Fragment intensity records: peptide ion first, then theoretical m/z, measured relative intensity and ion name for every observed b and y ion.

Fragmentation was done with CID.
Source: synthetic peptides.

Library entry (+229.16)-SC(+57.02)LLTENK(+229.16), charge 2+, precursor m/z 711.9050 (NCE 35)
    317.20 18 b1
    376.28 33 y1
    473.79 18 y6(2+)
    477.23 53 b2
    490.32 100 y2
    590.32 75 b3
    619.36 49 y3
    720.41 83 y4
    804.45 43 b5
    833.49 86 y5
    933.49 72 b6
    946.58 37 y6
    1047.53 32 b7
    1106.61 42 y7

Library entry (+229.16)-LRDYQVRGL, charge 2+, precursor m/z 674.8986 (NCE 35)
    343.25 7 b1
    345.22 9 y3
    368.21 2 y6(2+)
    389.23 1 b4(2+)
    444.29 8 y4
    453.26 7 b5(2+)
    499.36 18 b2
    502.79 6 b6(2+)
    503.78 5 y8(2+)
    572.35 38 y5
    580.84 89 b7(2+)
    609.35 61 b8(2+)
    614.38 85 b3
    735.41 100 y6
    777.45 3 b4
    850.44 19 y7
    905.50 8 b5
    1004.57 11 b6
    1006.54 4 y8

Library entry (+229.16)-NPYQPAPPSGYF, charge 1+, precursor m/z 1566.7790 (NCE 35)
    441.27 1 b2
    570.26 4 y5
    604.33 17 b3
    667.31 89 y6
    732.39 92 b4
    738.35 2 y7
    829.44 6 b5
    835.40 26 y8
    900.48 100 b6
    963.46 6 y9
    997.53 3 b7
    1181.62 7 b9
    1223.57 21 y11
    1238.64 7 b10
    1401.70 11 b11

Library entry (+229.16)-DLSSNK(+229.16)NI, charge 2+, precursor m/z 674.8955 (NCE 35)
    345.20 26 b1
    359.23 1 y4(2+)
    446.26 6 y6(2+)
    458.28 13 b2
    545.31 11 b3
    552.33 24 b6(2+)
    603.40 14 y3
    609.35 100 b7(2+)
    632.35 5 b4
    717.45 8 y4
    746.39 5 b5
    804.48 12 y5
    891.51 23 y6
    1004.59 22 y7
    1103.65 1 b6

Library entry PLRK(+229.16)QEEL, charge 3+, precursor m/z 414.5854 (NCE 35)
    132.10 4 y1
    184.13 1 b3(2+)
    362.76 4 b4(2+)
    367.25 2 b3
    390.19 2 y3
    426.78 10 b5(2+)
    491.31 26 b6(2+)
    516.31 7 y6(2+)
    555.83 100 b7(2+)
    572.85 6 y7(2+)

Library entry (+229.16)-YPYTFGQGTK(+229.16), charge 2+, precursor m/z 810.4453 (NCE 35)
    376.28 7 y1
    393.23 39 b1
    477.32 4 y2
    490.29 2 b2
    534.34 13 y3
    614.33 14 y9(2+)
    653.35 6 b3
    662.40 5 y4
    719.42 20 y5
    754.40 8 b4
    866.49 12 y6
    901.47 8 b5
    958.49 3 b6
    967.54 10 y7
    1086.55 6 b7
    1130.60 3 y8
    1143.57 1 b8
    1227.66 100 y9
    1244.61 4 b9

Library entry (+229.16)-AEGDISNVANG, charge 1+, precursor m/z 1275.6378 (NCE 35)
    430.25 9 b2
    487.27 3 b3
    602.30 60 b4
    715.38 25 b5
    802.41 16 b6
    846.40 1 y9
    916.46 59 b7
    975.44 2 y10
    1015.53 100 b8
    1086.56 66 b9
    1200.61 59 b10

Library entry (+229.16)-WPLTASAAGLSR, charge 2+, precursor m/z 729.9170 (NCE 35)
    416.25 33 b1
    417.23 5 y9(2+)
    503.29 1 y5
    513.30 1 b2
    574.33 1 y6
    626.39 4 b3
    661.36 3 y7
    798.47 2 b5
    833.45 6 y9
    885.50 2 b6
    946.53 3 y10
    956.54 2 b7
    1027.58 3 b8
    1043.58 100 y11
    1084.60 3 b9
    1197.68 2 b10
    1284.71 2 b11

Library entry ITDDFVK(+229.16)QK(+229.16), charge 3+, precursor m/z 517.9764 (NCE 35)
    188.64 1 y1(2+)
    215.14 7 b2
    330.17 3 b3
    376.28 34 y1
    431.30 76 y3(2+)
    445.19 11 b4
    480.83 48 y4(2+)
    504.33 60 y2
    524.80 2 b7(2+)
    554.37 23 y5(2+)
    588.83 25 b8(2+)
    592.26 9 b5
    611.88 18 y6(2+)
    669.40 100 y7(2+)
    691.33 20 b6
    719.92 31 y8(2+)

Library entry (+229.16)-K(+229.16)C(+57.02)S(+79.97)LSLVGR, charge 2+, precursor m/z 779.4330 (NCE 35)
    232.14 3 y2
    331.21 8 y3
    406.21 3 y7(2+)
    444.29 10 y4
    531.32 16 y5
    587.43 14 b1
    614.33 6 b6(2+)
    644.41 37 y6
    663.87 8 b7(2+)
    692.38 7 b8(2+)
    747.46 100 b2
    811.41 5 y7
    971.44 5 y8
    1027.54 2 b4
    1114.57 2 b5
    1227.66 5 b6
    1326.73 12 b7
    1383.75 6 b8

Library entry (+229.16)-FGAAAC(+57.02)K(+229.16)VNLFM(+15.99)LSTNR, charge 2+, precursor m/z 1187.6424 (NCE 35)
    377.24 11 b1
    390.21 11 y3
    434.26 11 b2
    477.24 26 y4
    505.30 26 b3
    576.33 32 b4
    590.33 16 y5
    647.37 21 b5
    689.39 11 b9(2+)
    737.36 11 y6
    745.93 5 b10(2+)
    807.40 16 b6
    819.47 16 b11(2+)
    864.46 11 y12(2+)
    884.43 21 y7
    892.98 11 b12(2+)
    899.98 11 y13(2+)
    935.50 16 y14(2+)
    949.53 16 b13(2+)
    971.02 5 y15(2+)
    993.04 11 b14(2+)
    997.51 16 y8
    999.53 58 y16(2+)
    1043.57 11 b15(2+)
    1100.59 37 b16(2+)
    1111.56 74 y9
    1164.66 100 b7
    1210.62 21 y10
    1263.73 58 b8
    1377.77 32 b9
    1490.86 37 b10
    1567.88 16 y11
    1637.92 53 b11
    1727.91 21 y12
    1784.96 11 b12
    1798.95 21 y13
    1869.99 16 y14
    1898.04 11 b13
    1941.02 11 y15
    1998.05 26 y16